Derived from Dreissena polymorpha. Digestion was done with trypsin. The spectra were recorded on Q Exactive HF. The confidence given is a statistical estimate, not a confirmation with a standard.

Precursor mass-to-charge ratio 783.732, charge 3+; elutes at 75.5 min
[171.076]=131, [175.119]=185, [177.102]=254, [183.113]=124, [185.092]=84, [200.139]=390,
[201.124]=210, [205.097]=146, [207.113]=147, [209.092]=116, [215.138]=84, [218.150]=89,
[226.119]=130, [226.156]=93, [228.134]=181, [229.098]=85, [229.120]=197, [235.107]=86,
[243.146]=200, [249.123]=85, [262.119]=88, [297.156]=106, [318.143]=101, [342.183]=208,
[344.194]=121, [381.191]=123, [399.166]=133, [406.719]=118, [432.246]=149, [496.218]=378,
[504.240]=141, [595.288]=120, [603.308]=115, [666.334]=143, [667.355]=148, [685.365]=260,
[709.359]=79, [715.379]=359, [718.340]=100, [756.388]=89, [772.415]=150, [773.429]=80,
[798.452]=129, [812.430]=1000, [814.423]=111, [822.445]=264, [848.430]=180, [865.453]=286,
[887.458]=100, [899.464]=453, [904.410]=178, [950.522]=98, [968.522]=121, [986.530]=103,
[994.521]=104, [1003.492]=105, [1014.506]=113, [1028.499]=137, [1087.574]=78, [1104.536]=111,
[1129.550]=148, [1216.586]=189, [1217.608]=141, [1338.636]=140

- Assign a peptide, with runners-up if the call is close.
  1. NKTPMLLTSFSTESPPWDVAK	99%

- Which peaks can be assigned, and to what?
  200.139  y2-18
201.124  y2-17
218.150  y2
226.119  b2-17
243.146  b2
342.183  int. PML
344.194  b3
381.191  int. PPW
399.166  int. PWD
406.719  y7^2
432.246  y4
496.218  int. PPWD
595.288  int. PPWDV
667.355  b6-18
685.365  b6
715.379  y6
798.452  b7
812.430  y7
899.464  y8
968.522  b9-18
986.530  b9
1003.492  y18^2
1028.499  y9
1129.550  y10
1216.586  y11

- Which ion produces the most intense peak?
  It is y7 at m/z 812.430: the last 7 residues (PPWDVAK), charge 1+.

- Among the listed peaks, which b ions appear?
  b2, b3, b6, b7 and b9.

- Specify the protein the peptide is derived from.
  Uncharacterized protein (DPMN_097861, A0A9D4LE18), residues 82 to 102 (not unique: other genes encoding it, 1).

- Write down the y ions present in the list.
  y2, y4, y6, y7, y8, y9, y10, y11 and y18.